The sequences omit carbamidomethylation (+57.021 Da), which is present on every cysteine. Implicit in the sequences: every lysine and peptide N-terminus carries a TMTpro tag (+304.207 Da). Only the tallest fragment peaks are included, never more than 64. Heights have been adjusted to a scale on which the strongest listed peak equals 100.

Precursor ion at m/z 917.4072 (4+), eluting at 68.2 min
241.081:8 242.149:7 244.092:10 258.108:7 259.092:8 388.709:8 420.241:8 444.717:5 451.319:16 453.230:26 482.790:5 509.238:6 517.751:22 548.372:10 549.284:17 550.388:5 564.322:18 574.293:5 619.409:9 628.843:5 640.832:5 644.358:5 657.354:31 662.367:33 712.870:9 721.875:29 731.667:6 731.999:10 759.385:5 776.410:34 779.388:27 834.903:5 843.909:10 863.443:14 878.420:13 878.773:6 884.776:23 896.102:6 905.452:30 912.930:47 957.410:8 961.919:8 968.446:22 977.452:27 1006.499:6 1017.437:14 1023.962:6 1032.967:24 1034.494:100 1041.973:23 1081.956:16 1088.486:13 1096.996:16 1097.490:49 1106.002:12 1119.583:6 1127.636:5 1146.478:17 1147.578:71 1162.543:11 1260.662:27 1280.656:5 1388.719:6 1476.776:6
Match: DELNEELIQEES(ph)S(ph)EDEGEYEEVRK
Probability correct: 0.99
Modifications: phosphorylation on S12 and phosphorylation on S13
Formula: C135[13C]14H236N32[15N]4O66P2
Monoisotopic mass: 3665.6044 Da
Share of listed intensity explained: 54%
Protein match: Ribosome quality control complex subunit NEMF (NEMF, O60524)
Residues: 736-759
Organism: Homo sapiens
Precursor neutral mass: 3665.600 Da
Fragment ions:
241.081 8 internal EE-H2O
242.149 7 internal IQ
244.092 10 internal NE
258.108 7 internal QE
259.092 8 internal EE
388.709 8 ?
420.241 8 b1
444.717 5 ?
451.319 16 y1
453.230 26 ?
482.790 5 y5 2+
509.238 6 ?
517.751 22 ?
548.372 10 ?
549.284 17 b2
550.388 5 ?
564.322 18 y6 2+
574.293 5 ?
619.409 9 ?
628.843 5 y7 2+
640.832 5 ?
644.358 5 b3-H2O
657.354 31 y8 2+
662.367 33 b3
712.870 9 y9-H2O 2+
721.875 29 y9 2+
731.667 6 ?
731.999 10 ?
759.385 5 b4-NH3
776.410 34 b4
779.388 27 y10 2+
834.903 5 y11-H2O 2+
843.909 10 y11 2+
863.443 14 ?
878.420 13 y12-H3PO4 2+
878.773 6 ?
884.776 23 ?
896.102 6 ?
905.452 30 b5
912.930 47 ?
957.410 8 ?
961.919 8 y13-H3PO4 2+
968.446 22 ?
977.452 27 ?
1006.499 6 a6
1017.437 14 ?
1023.962 6 ?
1032.967 24 ?
1034.494 100 b6
1041.973 23 ?
1081.956 16 ?
1088.486 13 ?
1096.996 16 ?
1097.490 49 ?
1106.002 12 ?
1119.583 6 a7
1127.636 5 y6
1146.478 17 ?
1147.578 71 b7
1162.543 11 ?
1260.662 27 b8
1280.656 5 ?
1388.719 6 b9
1476.776 6 ?

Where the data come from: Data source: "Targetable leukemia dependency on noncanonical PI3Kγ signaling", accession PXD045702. The sample material stems from Homo sapiens. Recorded for this sample: extract: phosphopeptide enrichment (Fe-NTA). Proteolysis was carried out with trypsin. Acquired on Orbitrap Fusion Lumos with HCD.